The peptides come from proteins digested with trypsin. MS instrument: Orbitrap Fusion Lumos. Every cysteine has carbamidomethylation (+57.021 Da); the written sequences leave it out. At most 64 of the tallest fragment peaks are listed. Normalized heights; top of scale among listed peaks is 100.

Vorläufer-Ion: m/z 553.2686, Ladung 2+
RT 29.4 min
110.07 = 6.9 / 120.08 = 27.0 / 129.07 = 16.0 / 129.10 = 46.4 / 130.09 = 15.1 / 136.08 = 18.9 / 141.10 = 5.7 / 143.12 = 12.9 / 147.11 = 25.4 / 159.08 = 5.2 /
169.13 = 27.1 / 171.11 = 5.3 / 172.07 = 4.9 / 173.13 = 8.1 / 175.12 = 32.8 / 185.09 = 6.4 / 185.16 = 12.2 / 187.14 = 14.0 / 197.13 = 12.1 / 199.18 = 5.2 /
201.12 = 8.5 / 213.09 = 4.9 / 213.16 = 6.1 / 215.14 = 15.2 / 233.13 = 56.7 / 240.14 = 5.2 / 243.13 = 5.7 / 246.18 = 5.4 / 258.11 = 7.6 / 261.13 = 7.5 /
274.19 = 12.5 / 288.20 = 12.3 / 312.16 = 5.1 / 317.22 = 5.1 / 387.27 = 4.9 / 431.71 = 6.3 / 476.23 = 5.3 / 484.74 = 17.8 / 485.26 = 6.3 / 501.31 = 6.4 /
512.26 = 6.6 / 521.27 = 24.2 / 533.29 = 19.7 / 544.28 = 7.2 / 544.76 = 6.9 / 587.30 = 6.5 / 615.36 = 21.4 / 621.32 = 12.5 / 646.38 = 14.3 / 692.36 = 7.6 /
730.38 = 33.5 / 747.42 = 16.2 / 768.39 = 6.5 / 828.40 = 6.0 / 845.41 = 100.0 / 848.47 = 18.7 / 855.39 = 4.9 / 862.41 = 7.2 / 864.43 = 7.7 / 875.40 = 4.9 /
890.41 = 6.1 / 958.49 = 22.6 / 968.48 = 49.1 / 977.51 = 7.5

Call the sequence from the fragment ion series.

The precursor at m/z 553.2686 with charge 2+ has a neutral mass of 1104.523 Da.

For the y series, read from the C-terminus and start from water plus a proton (19.018):
y1 175.12: +156.10 = R
y2 274.19: +99.07 = V
y3 387.27: +113.08 = L/I
y4 501.31: +114.04 = N
y5 615.36: +114.05 = N
y6 730.38: +115.02 = D
y7 845.41: +115.03 = D
y8 958.49: +113.08 = L/I
Subtracting the last y ion from MH+: 147.04 = M(+15.99)

M(+15.99)LDDNNLVR is the matched peptide, and its calculated mass is 1104.523 Da. These steps cannot tell L from I.

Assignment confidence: very strong
Fragment matches: 175.12 y1, 197.13 b2-64, 233.13 a2, 261.13 b2, 274.19 y2, 312.16 b3-64, 387.27 y3, 501.31 y4, 521.27 precursor-64^2, 544.76 precursor-17^2, 615.36 y5, 730.38 y6, 845.41 y7, 958.49 y8